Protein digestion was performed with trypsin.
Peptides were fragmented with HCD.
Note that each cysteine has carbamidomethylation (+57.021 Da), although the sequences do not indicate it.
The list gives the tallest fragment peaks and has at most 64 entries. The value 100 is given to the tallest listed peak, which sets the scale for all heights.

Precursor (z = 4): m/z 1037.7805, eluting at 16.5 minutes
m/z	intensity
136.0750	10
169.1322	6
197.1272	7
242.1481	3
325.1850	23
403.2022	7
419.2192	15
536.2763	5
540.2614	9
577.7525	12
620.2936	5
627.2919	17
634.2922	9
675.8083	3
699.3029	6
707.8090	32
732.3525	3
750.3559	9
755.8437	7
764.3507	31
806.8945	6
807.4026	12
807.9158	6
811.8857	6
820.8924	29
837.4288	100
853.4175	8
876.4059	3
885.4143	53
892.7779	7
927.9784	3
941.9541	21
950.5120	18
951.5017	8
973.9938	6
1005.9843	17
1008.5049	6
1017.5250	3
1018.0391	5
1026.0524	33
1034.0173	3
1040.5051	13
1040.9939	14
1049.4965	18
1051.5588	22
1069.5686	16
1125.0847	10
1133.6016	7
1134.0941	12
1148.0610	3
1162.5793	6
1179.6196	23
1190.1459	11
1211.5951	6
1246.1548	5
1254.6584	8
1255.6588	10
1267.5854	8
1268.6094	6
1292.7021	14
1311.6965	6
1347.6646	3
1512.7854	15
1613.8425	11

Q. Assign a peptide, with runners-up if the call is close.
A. SPTHLNHDHDIM[+15.9949]LLELQSPVQLTGYIQTLPLSHNNR [0.99]

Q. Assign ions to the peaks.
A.
y3: 403.20
y4: 540.26
y5: 627.29
y7: 837.43
y7^2: 419.22
y8: 950.51
y9: 1051.56
y10: 1179.62
y11: 1292.70
y13: 1512.79
y14: 1613.84
y18^2: 1026.05
y19^2: 1069.57
y20^2: 1133.60
y21^2: 1190.15
y22^2: 1254.66
b5: 536.28
b10^2: 577.75
b11: 1267.59
b11^2: 634.29
b12^2: 707.81
b13^2: 764.35
b14^2: 820.89
b15^2: 885.41
b16^2: 941.95
b17^2: 1005.98
b18^2: 1049.50
b19^3: 732.35
b21^2: 1211.60
y20-NH3^2: 1125.08
y22-NH3^2: 1246.15
b12-NH3^2: 699.30
b13-NH3^2: 755.84
b14-H2O^2: 811.89
b15-H2O^2: 876.41
b18-H2O^2: 1040.51
b18-NH3^2: 1040.99
internal PV-CO: 169.13
internal PV: 197.13
internal LQ: 242.15
internal PVQ: 325.19
Imm-Y: 136.08
y20^2 M+1: 1134.09

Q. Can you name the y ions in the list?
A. y3, y4, y5, y7, y8, y9, y10, y11, y13, y14, y18, y19, y20, y21 and y22.

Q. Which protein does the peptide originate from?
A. Kallikrein-13 (KLK13, Q9UKR3), residues 115 to 150.